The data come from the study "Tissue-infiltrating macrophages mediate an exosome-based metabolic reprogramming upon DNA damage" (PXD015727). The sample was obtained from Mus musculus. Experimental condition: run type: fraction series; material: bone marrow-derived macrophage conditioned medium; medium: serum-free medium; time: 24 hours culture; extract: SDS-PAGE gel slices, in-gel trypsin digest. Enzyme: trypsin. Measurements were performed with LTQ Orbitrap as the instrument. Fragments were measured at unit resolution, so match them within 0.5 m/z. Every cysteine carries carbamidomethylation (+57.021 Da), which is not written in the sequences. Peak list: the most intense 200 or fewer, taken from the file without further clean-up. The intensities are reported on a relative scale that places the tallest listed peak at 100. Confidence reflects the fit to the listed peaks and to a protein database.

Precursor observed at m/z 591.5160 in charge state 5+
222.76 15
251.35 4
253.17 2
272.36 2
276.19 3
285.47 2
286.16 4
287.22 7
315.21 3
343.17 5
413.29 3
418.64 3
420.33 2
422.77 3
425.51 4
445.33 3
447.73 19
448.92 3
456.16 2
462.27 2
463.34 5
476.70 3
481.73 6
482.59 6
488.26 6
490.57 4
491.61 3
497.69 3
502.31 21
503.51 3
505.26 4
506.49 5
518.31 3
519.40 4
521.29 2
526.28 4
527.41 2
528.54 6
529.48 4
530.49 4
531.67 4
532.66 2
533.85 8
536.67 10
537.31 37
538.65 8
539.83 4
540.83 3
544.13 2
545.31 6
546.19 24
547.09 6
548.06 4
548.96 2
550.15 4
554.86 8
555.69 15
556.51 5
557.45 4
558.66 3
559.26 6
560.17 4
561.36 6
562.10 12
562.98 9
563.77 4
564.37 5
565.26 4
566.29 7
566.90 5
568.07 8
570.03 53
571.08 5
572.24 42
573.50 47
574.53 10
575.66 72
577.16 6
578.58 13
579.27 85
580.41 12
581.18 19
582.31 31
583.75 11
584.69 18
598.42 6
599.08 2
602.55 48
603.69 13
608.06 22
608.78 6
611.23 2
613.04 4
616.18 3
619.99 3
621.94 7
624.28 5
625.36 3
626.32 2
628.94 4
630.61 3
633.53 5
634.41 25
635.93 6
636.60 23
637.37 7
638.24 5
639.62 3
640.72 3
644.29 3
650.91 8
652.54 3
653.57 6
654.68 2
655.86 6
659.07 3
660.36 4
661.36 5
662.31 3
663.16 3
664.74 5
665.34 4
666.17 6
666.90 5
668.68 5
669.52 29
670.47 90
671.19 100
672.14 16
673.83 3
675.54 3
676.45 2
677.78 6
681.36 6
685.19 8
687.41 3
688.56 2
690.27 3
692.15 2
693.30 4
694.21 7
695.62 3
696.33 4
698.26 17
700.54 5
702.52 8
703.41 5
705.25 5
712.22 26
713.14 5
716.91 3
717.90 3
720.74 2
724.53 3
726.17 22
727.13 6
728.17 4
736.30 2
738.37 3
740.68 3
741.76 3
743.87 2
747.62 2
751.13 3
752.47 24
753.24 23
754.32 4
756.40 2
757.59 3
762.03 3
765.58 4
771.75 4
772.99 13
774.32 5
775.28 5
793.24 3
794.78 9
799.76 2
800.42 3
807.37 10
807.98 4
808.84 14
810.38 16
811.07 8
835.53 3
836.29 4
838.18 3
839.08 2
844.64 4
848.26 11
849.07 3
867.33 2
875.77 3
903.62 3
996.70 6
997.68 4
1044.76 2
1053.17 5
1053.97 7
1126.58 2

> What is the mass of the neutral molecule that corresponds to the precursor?
It comes to 2952.544 Da, via (m/z − 1.00728) × 5.

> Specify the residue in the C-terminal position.
R, arginine.

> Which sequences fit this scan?
M[Oxidation]QHLIAREAEAAIYHLQLFEELRR (99%)

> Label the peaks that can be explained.
222.76 -> y3 2+; 573.50 -> y4; 702.52 -> y5; 602.55 -> y9 2+; 671.19 -> y10 2+; 752.47 -> y11 2+; 808.84 -> y12 2+; 810.38 -> y20 3+; 276.19 -> b2; 526.28 -> b4; 669.52 -> b12 2+; 726.17 -> b13 2+; 807.37 -> b14 2+; 584.69 -> b15 3+; 794.78 -> b20 3+; 574.53 -> y4 iso1; 703.41 -> y5 iso1

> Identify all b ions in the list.
b2, b4, b12, b13, b14, b15 and b20.

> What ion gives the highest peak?
That peak, m/z 671.19, is y10 2+: the last 10 residues (HLQLFEELRR), charge 2+.

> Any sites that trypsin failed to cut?
The chain stayed uncut after R7 and R23, which makes 2.

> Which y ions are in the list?
y3, y4, y5, y9, y10, y11, y12 and y20.